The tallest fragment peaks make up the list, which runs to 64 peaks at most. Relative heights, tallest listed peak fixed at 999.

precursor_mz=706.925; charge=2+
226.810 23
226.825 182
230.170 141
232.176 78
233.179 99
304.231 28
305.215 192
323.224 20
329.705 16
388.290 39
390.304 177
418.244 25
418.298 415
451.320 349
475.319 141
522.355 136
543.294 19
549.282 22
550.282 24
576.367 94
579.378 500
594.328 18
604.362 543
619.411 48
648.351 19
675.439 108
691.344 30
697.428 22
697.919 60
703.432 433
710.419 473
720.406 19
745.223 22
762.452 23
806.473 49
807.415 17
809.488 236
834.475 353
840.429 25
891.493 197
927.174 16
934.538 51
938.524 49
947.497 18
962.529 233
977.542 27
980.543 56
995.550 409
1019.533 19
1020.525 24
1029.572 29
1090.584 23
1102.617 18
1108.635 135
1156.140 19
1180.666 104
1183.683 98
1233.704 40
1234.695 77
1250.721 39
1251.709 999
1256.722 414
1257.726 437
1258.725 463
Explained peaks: 451.320 y1 +K(tmtpro); 522.355 y2 +A; 579.378 y3 +G; 710.419 y4 +M; 809.488 y5 +V; 938.524 y6 +E; 995.550 y7 +G; 418.298 b1 +(tmtpro)-L; 475.319 b2 +G; 604.362 b3 +E; 703.432 b4 +V; 834.475 b5 +M; 891.493 b6 +G; 962.529 b7 +A; 977.542 y7-18; 390.304 a1; 576.367 a3; 675.439 a4; 806.473 a5; 934.538 a7; 697.919 parent-18(2+); 305.215 tag ion
Sequence: (tmtpro)-LGEVMGAK(tmtpro)
Conf.: high
Modified residues: a TMTpro tag on the N-terminus and a TMTpro tag on K8; Chemical formula: C50[13C]14H111N11[15N]4O17S; Theoretical neutral mass: 1411.8354 Da; Cleavages seen: 7 of 7; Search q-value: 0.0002; Organism: Bdellovibrio bacteriovorus; Precursor neutral mass: 1411.835 Da; Order not shown by the fragments: none

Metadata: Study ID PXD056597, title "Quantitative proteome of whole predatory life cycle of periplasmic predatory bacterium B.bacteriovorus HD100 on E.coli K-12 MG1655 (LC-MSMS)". Source species: Bdellovibrio bacteriovorus HD100. Sample details: strain: HD100 and K-12 MG1655; material: cell pellet; genotype: wild type; medium: Ca/HEPES buffer. Digest: trypsin. Spectra were acquired on Orbitrap Fusion Lumos.